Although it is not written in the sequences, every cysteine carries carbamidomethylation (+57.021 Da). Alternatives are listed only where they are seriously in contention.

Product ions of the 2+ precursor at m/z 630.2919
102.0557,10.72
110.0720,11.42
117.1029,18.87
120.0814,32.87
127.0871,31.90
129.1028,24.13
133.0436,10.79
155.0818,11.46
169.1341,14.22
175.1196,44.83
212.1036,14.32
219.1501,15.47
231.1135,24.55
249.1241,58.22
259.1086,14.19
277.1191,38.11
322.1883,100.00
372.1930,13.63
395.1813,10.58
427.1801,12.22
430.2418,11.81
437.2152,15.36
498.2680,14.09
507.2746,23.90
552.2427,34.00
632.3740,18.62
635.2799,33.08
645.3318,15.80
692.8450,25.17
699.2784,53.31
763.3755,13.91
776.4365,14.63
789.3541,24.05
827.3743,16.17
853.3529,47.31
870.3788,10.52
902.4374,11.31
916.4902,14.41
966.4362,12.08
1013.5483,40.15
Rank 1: EFIK[+43.0058]M[+15.9949]DDFR (prob. 90%)
Formula: C55H82N14O18S
Calculated monoisotopic mass: 1258.5652 Da
Error: +3.2 ppm
Bonds covered: 7 of 8
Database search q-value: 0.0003
Protein's organism: Methanococcus maripaludis
Neutral mass: 1258.569 Da
Order taken from the database: E1-F2
Ion assignments: 322.1883: y2, 249.1241: a2, 699.2784: y5, 853.3529: y6-NH3, 175.1196: y1, 277.1191: b2, 552.2427: y4, 635.2799: y5-CH4SO, 120.0814: imm F, 437.2152: y3, 259.1086: b2-H2O, 372.1930: b3-H2O, 427.1801: y6-NH3++, 966.4362: y7-NH3, 102.0557: a1, 870.3788: y6

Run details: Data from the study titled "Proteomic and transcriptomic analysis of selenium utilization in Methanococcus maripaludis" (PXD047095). The biological source of the sample is Methanococcus maripaludis. Experimental condition: strain: JJ (DSM 2067); genome: CP026606; material: cells; medium: McSe medium. The digestion used trypsin. Fragment spectra were generated by HCD and measured on Q Exactive.